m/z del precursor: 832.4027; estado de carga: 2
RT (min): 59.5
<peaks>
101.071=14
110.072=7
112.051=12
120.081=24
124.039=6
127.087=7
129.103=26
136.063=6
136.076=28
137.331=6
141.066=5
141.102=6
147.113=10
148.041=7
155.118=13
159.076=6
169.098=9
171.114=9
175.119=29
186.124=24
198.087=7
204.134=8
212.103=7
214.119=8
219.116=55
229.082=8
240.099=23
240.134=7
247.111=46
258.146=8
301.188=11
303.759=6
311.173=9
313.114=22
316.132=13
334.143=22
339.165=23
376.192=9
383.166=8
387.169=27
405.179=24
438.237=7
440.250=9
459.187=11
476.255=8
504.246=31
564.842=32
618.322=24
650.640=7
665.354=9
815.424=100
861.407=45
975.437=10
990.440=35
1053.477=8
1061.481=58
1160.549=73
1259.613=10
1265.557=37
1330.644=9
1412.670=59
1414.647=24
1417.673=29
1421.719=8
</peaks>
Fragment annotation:
| m/z | ion |
|---|---|
| 175.119 | y1 +R |
| 376.192 | y3 +SN |
| 618.322 | y5 +LE |
| 861.407 | y8 +GGE |
| 990.440 | y9 +E |
| 1061.481 | y10 +A |
| 1160.549 | y11 +V |
| 1259.613 | y12 +V |
| 1330.644 | y13 +A |
| 1417.673 | y14 +S |
| 247.111 | b2 +M[Oxidation]V |
| 334.143 | b3 +S |
| 405.179 | b4 +A |
| 504.246 | b5 +V |
| 316.132 | b3-H2O |
| 387.169 | b4-H2O |
| 440.250 | b5-CH4SO |
| 219.116 | a2 |
| 476.255 | a5 |
| 141.066 | int. SA-H2O |
| 159.076 | int. SA |
| 171.114 | int. AV |
| 240.134 | int. VSA-H2O |
| 258.146 | int. VSA |
Possible identities:
1. M[Oxidation]VSAVVAEGGELESNR, probability 99%
Elemental formula: C67H114N20O27S; Calculated mass: 1662.7883 Da; Cleavages seen: 10 of 15; Protein's organism: Chlorella vulgaris; Neutral mass: 1662.791 Da

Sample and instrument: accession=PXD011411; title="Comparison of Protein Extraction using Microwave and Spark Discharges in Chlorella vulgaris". This one is from Chlorella vulgaris. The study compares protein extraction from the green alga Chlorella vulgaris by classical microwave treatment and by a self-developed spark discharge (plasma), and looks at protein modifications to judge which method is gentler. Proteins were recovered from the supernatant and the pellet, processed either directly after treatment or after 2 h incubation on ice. Experimental condition: material: whole cells; treatment: spark discharge; extract: pellet; time: directly processed. The sample was digested using trypsin. Fragment spectra were generated by HCD and measured on Q Exactive.